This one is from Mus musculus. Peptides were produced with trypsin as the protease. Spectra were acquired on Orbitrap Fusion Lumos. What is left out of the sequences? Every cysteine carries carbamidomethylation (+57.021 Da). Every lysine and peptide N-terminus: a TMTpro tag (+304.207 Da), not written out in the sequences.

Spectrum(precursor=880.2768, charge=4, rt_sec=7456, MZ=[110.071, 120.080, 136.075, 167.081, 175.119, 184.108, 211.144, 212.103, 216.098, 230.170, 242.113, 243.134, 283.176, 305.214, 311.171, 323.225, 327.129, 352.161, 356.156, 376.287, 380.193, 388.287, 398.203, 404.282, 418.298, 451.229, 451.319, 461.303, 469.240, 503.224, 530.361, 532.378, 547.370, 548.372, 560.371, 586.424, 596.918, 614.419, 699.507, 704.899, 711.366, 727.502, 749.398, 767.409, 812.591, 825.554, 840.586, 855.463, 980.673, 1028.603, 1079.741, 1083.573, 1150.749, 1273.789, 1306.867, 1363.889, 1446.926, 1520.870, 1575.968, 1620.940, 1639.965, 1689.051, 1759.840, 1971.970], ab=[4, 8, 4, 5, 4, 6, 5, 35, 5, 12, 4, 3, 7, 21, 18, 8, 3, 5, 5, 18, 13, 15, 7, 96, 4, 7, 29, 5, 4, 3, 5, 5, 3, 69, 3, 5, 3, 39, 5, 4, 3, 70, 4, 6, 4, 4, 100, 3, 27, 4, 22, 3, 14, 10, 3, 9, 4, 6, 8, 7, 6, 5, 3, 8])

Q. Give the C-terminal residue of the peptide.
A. The residue is lysine (K).

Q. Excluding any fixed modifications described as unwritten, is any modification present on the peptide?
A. Yes, the following: oxidation on M17.

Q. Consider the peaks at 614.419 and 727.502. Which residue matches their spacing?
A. With a residue mass of 113.084, leucine or isoleucine (L/I) matches the gap of 113.083.

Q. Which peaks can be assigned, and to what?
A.
- 451.319: y1
- 548.372: y2
- 980.673: y3
- 1079.741: y4
- 596.918: y5++
- 1306.867: y6
- 1363.889: y7
- 1639.965: y9
- 404.282: b1
- 614.419: b3
- 727.502: b4
- 840.586: b5
- 1150.749: b8
- 530.361: y2-H2O
- 1446.926: y8-CH4SO
- 1575.968: y9-CH4SO
- 1689.051: y10-CH4SO
- 1620.940: b13-NH3
- 376.287: a1
- 586.424: a3
- 699.507: a4
- 812.591: a5
- 184.108: PN-CO internal
- 211.144: PL internal
- 212.103: PN internal
- 216.098: SQ internal
- 243.134: LE internal
- 311.171: PNV internal
- 398.203: PNVS internal
- 469.240: PNVSA internal
- 532.378: VK internal
- 305.214: whole tag

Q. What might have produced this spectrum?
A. VPLLLPNVSALESQIEM[Oxidation]GNIVKPK
Estimated confidence: confident, 99%

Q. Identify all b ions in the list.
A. b1, b3, b4, b5 and b8.